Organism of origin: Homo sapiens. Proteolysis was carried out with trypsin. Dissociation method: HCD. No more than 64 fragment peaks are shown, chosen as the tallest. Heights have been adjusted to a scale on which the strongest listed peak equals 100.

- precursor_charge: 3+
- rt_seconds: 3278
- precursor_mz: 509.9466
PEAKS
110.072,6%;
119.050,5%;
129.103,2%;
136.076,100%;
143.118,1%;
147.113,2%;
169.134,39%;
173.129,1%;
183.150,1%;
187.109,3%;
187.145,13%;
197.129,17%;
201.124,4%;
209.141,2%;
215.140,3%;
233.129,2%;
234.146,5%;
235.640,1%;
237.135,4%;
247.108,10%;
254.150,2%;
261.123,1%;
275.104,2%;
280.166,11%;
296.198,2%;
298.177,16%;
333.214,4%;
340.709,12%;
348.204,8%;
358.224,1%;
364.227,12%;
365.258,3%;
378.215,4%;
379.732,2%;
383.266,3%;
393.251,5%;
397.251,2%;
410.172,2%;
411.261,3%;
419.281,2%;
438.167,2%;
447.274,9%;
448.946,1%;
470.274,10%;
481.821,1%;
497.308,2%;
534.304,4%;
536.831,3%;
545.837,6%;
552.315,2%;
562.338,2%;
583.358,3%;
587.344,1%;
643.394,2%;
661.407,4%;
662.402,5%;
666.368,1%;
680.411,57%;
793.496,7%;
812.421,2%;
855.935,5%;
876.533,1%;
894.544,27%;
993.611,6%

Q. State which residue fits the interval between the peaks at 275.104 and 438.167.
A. Delta = 163.063; match: tyrosine (Y) (residue mass 163.063).

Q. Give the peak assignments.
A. 147.11: y1 +K, 234.15: y2 +S, 333.21: y3 +V, 470.27: y4 +H, 235.64: y4++, 583.36: y5 +L, 680.41: y6 +P, 340.71: y6++, 793.50: y7 +I, 397.25: y7++, 894.54: y8 +T, 993.61: y9 +V, 497.31: y9++, 545.84: y10++ +P, 364.23: y10+++, 275.10: b2 +(pyro)-QY, 438.17: b3 +Y, 129.10: y1-H2O, 662.40: y6-H2O, 876.53: y8-H2O, 536.83: y10-H2O++, 247.11: a2, 410.17: a3, 169.13: PV-CO internal, 173.13: VT-CO internal, 187.11: VS internal, 187.15: TI-CO internal, 197.13: PV internal, 201.12: VT internal, 209.14: HV-CO internal, 215.14: TI internal, 233.13: YP-CO internal, 237.14: HV internal, 261.12: YP internal, 280.17: PVT-H2O internal, 298.18: PVT internal, 348.20: PLH internal, 411.26: PVTI internal, 447.27: PLHV internal, 534.30: PLHVS internal, 110.07: imm(H), 136.08: imm(Y)

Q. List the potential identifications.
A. (pyro)-QYYPVTIPLHVSK
Est. probability: 0.99